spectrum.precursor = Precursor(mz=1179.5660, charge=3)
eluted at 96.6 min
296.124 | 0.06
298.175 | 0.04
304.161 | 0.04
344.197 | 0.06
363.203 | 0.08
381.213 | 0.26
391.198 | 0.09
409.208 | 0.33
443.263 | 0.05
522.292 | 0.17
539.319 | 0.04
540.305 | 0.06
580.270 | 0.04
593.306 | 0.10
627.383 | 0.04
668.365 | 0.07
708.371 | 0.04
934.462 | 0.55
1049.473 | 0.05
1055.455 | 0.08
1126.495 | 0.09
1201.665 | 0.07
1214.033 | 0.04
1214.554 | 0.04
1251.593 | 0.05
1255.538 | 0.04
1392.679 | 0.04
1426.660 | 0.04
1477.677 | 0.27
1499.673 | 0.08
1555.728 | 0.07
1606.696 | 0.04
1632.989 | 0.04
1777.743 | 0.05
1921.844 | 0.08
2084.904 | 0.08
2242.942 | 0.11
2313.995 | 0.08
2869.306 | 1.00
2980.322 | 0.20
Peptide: EPSILQPFVVLASAYGSGNEPETTDPEKFEER (prob. 90%)
PTMs: none
Precursor error: -6.6 ppm
Bonds covered: 16 of 31
Observed mass: 3535.676 Da
Stretches of unproven order: E1-I4, P7-V10, S13-A14, G16-N19, P21-E22, P26-E27, F29-E30, E31-R32
Fragment ions: 296.124 (b3-H2O), 298.175 (PSI internal), 304.161 (y2), 344.197 (PFV internal), 409.208 (b4-H2O), 443.263 (PFVV internal), 522.292 (b5-H2O), 539.319 (PSILQ internal), 540.305 (b5), 580.270 (y4), 627.383 (PFVVLA internal), 668.365 (b6), 708.371 (y5), 934.462 (y7), 1049.473 (y8), 1214.033 (y22^2), 1251.593 (y10), 1426.660 (y26-NH3^2), 1477.677 (y12), 1555.728 (y28^2), 1606.696 (y13), 1921.844 (y17), 2084.904 (y18), 2242.942 (y20), 2313.995 (y21), 2869.306 (y26)
Apparently also in the isolation window: VGYNPATVAFVPISGFNGDNM[Oxidation]LEASTNC[Carbamidomethyl]PWYK [z=3] - 593.306 (y4), 1055.455 (y8), 1126.495 (y9), 1255.538 (y10)

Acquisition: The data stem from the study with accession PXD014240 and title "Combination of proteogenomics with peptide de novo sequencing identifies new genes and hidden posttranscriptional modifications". The sample material stems from Sordaria macrospora. Recorded for this sample: strain: R19027 (wild type); genotype: wild type; genome: PRJNA391581; material: mycelium; time: 7 days; medium: BMM liquid medium; method: trypsin digestion, pH 8. Digestion enzyme: trypsin.